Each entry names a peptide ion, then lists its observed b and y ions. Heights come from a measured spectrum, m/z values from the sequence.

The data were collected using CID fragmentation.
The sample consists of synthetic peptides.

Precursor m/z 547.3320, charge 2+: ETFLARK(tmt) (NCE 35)
[
• 231.098 → 30 b2+
• 358.753 → 60 y4++
• 359.698 → 120 b6++
• 376.276 → 320 y1+
• 378.166 → 50 b3+
• 432.287 → 80 y5++
• 482.811 → 999 y6++
• 491.250 → 30 b4+
• 532.377 → 260 y2+
• 562.287 → 20 b5+
• 603.414 → 40 y3+
• 716.498 → 20 y4+
• 718.388 → 90 b6+
• 863.566 → 40 y5+
]

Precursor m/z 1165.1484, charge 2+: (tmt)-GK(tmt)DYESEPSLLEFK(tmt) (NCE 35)
[
• 376.276 → 100 y1+
• 523.344 → 360 y2+
• 634.332 → 90 b7++
• 644.450 → 90 b2+
• 652.387 → 250 y3+
• 682.859 → 10 b8++
• 726.375 → 50 b9++
• 759.477 → 849 b3+
• 765.471 → 210 y4+
• 782.917 → 80 b10++
• 839.459 → 90 b11++
• 878.555 → 90 y5+
• 903.980 → 140 b12++
• 922.540 → 130 b4+
• 965.587 → 50 y6+
• 977.514 → 20 b13++
• 1022.056 → 40 y13++
• 1051.582 → 410 b5+
• 1062.640 → 999 y7+
• 1138.615 → 110 b6+
• 1191.682 → 60 y8+
• 1267.657 → 749 b7+
• 1278.714 → 330 y9+
• 1364.710 → 30 b8+
• 1407.757 → 80 y10+
• 1451.742 → 50 b9+
• 1564.826 → 120 b10+
• 1570.820 → 579 y11+
• 1677.910 → 160 b11+
• 1685.847 → 70 y12+
• 1806.953 → 250 b12+
• 1954.021 → 100 b13+
]

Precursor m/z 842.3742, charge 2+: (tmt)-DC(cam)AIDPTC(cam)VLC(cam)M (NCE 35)
[
• 310.089 → 170 y2+
• 345.197 → 40 b1+
• 423.173 → 120 y3+
• 505.228 → 20 b2+
• 522.241 → 40 y4+
• 576.265 → 40 b3+
• 682.272 → 120 y5+
• 689.349 → 999 b4+
• 783.320 → 20 y6+
• 804.376 → 549 b5+
• 880.373 → 430 y7+
• 995.399 → 759 y8+
• 1002.476 → 150 b7+
• 1108.484 → 20 y9+
• 1162.507 → 150 b8+
• 1179.521 → 10 y10+
• 1261.575 → 320 b9+
• 1339.551 → 20 y11+
• 1374.660 → 539 b10+
]

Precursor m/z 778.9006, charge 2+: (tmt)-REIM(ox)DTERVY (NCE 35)
[
• 437.251 → 143 y3+
• 638.829 → 285 b8++
• 667.341 → 999 y5+
• 688.364 → 71 b9++
• 890.460 → 571 b5+
• 1120.551 → 71 b7+
]

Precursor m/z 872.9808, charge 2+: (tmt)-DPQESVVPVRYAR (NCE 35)
[
• 345.197 → 30 b1+
• 523.809 → 10 y9++
• 699.351 → 10 b4+
• 700.886 → 999 y12++
• 761.442 → 10 y6+
• 1046.611 → 10 y9+
• 1400.765 → 20 y12+
]

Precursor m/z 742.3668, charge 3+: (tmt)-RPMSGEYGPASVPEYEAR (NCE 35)
[
• 242.166 → 10 b2++
• 246.156 → 120 y2+
• 269.635 → 10 y4++
• 351.202 → 20 b4++
• 375.199 → 20 y3+
• 382.682 → 70 y6++
• 386.271 → 50 b1+
• 444.234 → 150 b6++
• 475.733 → 20 y8++
• 511.251 → 20 y9++
• 525.766 → 130 b7++
• 538.262 → 170 y4+
• 554.276 → 140 b8++
• 559.777 → 60 y10++
• 588.288 → 40 y11++
• 602.803 → 120 b9++
• 614.365 → 40 b3+
• 638.321 → 330 b10++
• 667.305 → 90 y5+
• 669.820 → 20 y12++
• 681.837 → 430 b11++
• 701.397 → 50 b4+
• 731.372 → 410 b12++
• 734.341 → 210 y13++
• 758.418 → 10 b5+
• 762.852 → 50 y14++
• 764.357 → 999 y6+
• 779.898 → 50 b13++
• 844.419 → 160 b14++
• 863.426 → 110 y7+
• 871.888 → 30 y16++
• 887.461 → 70 b6+
• 920.415 → 10 y17++
• 925.951 → 70 b15++
• 950.458 → 220 y8+
• 990.472 → 360 b16++
• 1021.495 → 50 y9+
• 1025.991 → 100 b17++
• 1050.524 → 80 b7+
• 1107.545 → 140 b8+
• 1118.548 → 110 y10+
• 1175.569 → 40 y11+
• 1275.635 → 10 b10+
• 1338.632 → 90 y12+
• 1362.667 → 20 b11+
• 1461.736 → 110 b12+
]

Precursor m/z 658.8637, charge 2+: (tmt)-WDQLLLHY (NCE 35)
[
• 273.158 → 20 y4++
• 319.140 → 250 y2+
• 416.250 → 10 b1+
• 432.224 → 80 y3+
• 531.276 → 150 b2+
• 545.308 → 50 y4+
• 568.327 → 729 b7++
• 772.419 → 170 b4+
• 786.451 → 40 y6+
• 885.503 → 430 b5+
• 901.478 → 10 y7+
• 998.587 → 999 b6+
]

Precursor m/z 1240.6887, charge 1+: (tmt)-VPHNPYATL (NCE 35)
[
• 563.350 → 70 b3+
• 564.303 → 70 y5+
• 677.393 → 350 b4+
• 678.346 → 100 y6+
• 774.446 → 30 b5+
• 815.405 → 20 y7+
• 912.457 → 999 y8+
• 937.509 → 120 b6+
• 1008.546 → 220 b7+
• 1109.594 → 150 b8+
]